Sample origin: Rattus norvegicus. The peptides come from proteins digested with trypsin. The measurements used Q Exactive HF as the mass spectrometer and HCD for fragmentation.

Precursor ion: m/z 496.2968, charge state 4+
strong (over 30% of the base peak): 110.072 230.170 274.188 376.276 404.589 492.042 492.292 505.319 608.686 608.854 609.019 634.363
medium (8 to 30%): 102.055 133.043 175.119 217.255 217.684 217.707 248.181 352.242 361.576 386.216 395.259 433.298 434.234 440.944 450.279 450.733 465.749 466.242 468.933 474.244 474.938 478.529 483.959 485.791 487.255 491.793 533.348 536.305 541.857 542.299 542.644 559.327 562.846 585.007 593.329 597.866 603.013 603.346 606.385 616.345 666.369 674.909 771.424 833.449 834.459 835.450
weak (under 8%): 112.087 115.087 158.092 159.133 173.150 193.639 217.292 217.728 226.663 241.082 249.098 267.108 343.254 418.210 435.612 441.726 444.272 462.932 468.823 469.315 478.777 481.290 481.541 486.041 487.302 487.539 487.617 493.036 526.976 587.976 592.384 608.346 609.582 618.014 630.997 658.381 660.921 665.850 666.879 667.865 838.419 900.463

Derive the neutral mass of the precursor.
Using (m/z − 1.00728) × 4, the mass is 1981.158 Da.

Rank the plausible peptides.
(+229.16)-RLPK(+229.16)EEHEEK(+229.16)
Est. probability: 0.99

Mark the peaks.
| m/z | ion |
|---|---|
| 376.276 | y(1) |
| 505.319 | y(2) |
| 634.363 | y(3) |
| 771.424 | y(4) |
| 386.216 | y(4) 2+ |
| 900.463 | y(5) |
| 450.733 | y(5) 2+ |
| 462.932 | y(7) 3+ |
| 193.639 | b(1) 2+ |
| 541.857 | b(5) 2+ |
| 361.576 | b(5) 3+ |
| 606.385 | b(6) 2+ |
| 404.589 | b(6) 3+ |
| 674.909 | b(7) 2+ |
| 450.279 | b(7) 3+ |
| 536.305 | b(9) 3+ |
| 487.302 | y(2)-H2O |
| 616.345 | y(3)-H2O |
| 441.726 | y(5)-H2O 2+ |
| 468.823 | b(4)-NH3 2+ |
| 533.348 | b(5)-NH3 2+ |
| 597.866 | b(6)-NH3 2+ |
| 491.793 | prec-H2O 4+ |
| 492.042 | prec-NH3 4+ |
| 102.055 | E immonium |
| 110.072 | H immonium |
| 112.087 | R-NH3 immonium |
| 230.170 | cleaved tag |
| 492.292 | prec-NH3 4+ iso1 |